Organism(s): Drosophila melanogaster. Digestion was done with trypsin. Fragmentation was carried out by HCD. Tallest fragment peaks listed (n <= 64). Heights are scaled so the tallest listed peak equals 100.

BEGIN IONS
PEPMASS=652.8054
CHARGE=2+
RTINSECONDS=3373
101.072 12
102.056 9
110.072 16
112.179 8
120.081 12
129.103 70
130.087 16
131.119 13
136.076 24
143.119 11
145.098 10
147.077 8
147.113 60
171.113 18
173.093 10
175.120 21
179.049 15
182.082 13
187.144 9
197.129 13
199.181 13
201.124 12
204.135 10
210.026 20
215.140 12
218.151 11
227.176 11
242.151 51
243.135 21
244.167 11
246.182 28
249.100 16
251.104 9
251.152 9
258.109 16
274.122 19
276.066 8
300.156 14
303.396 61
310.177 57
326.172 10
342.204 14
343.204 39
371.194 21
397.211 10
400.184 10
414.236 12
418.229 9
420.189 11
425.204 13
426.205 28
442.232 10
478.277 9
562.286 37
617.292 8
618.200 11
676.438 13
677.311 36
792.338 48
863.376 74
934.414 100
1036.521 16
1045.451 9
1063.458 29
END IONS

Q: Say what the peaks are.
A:
y1	147.11
y2	246.18
y4	418.23
y6	562.29
y7	677.31
y8	792.34
y9	863.38
y10	934.41
y11	1063.46
y13^2	617.29
b3	242.15
b4	371.19
b5	442.23
y1-H2O	129.10
y1-NH3	130.09
y11-H2O	1045.45
a2	101.07
a5	414.24
internal GL-CO	143.12
internal GL	171.11
internal LE-CO	215.14
internal LE	243.14
internal AAD	258.11
internal GLE	300.16
E immonium	102.06

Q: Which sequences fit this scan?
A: AGLEAADDGSGDVK, probability 99%